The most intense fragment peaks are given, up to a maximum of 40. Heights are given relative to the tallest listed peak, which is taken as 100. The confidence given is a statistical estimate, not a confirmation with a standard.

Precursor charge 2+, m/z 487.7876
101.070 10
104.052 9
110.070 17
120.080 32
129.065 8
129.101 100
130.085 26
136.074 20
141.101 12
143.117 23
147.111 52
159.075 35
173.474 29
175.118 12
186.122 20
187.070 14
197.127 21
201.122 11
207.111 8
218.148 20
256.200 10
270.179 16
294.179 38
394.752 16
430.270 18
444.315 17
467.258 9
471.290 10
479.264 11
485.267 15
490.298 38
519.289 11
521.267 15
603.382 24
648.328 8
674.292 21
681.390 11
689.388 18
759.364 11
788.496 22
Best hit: DAGKLPVFK
Estimated confidence: 0.99
Modifications: none
Theoretical neutral mass: 973.5597 Da
Precursor mass error: +1.0 ppm
Matched intensity: 62%
Bonds covered: 6 of 8
Observed mass: 973.561 Da
Residues the ladder does not order: G3-K4, P6-V7
Interpreted peaks:
- internal AG-28, 101.070
- imm. F, 120.080
- internal AG, 129.065
- y1-18, 129.101
- y1-17, 130.085
- y1, 147.111
- a2, 159.075
- internal GK, 186.122
- b2, 187.070
- internal PV, 197.127
- y2, 294.179
- y7^2, 394.752
- y8^2, 430.270
- b5-18, 467.258
- b5, 485.267
- y4, 490.298
- y5, 603.382
- b7, 681.390
- y7, 788.496

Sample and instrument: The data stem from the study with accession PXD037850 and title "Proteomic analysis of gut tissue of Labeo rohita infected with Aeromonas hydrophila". Derived from Labeo rohita. Proteomic comparison of intestine tissue of Labeo rohita (rohu) infected with Aeromonas hydrophila versus PBS-injected controls, sampled 48 hours after challenge. Label-free discovery proteomics on four pooled samples per group, with targeted SRM validation. The peptides result from digestion with trypsin. Peptides were fragmented with HCD and the spectra were recorded on Orbitrap Fusion.